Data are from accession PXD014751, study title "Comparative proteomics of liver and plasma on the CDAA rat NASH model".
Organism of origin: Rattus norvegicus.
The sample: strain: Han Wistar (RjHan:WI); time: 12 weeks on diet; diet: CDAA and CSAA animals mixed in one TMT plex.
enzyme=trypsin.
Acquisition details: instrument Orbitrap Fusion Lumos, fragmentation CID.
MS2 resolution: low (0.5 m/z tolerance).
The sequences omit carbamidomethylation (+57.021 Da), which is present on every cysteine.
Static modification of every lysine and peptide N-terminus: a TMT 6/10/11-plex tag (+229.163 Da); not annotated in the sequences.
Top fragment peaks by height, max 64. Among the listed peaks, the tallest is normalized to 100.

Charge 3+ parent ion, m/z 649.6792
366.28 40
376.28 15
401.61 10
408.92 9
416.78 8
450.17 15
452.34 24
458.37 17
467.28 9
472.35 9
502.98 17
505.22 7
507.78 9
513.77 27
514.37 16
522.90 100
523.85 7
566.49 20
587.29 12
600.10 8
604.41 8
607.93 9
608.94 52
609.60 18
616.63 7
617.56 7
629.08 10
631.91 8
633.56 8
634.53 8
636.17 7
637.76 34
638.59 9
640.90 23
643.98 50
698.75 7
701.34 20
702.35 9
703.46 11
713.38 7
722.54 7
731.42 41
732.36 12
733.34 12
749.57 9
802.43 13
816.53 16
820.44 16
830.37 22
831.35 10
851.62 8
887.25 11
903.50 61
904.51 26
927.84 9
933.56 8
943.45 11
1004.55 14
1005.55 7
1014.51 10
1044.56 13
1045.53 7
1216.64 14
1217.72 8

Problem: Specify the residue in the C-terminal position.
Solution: Arginine (R).

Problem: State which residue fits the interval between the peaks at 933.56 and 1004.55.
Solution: Delta = 70.99; match: alanine (A) (residue mass 71.04).

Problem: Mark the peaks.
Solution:
mz,ion
643.98,parent-H2O(3+)
830.37,y7
701.34,y6
502.98,b7(2+)
820.44,b5
450.17,y4
1004.55,b7
802.43,y14(2+) or b5-H2O
587.29,y5
887.25,b14(2+)
943.45,y8
1014.51,y9
831.35,y7 13C
607.93,y11(2+)
507.78,y9(2+)
702.35,y6 13C
749.57,b11(2+)
472.35,y8(2+)
604.41,b3
851.62,b13(2+)
933.56,b6
1005.55,b7 13C

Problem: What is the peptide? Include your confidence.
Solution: NFLESLALENHGFAR - high, 99%

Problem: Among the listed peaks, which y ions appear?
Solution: y4, y5, y6, y7, y8, y9 and y11.

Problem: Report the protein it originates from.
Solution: Inter-alpha-trypsin inhibitor heavy chain H3 (Itih3, Q63416), residues 434 to 448.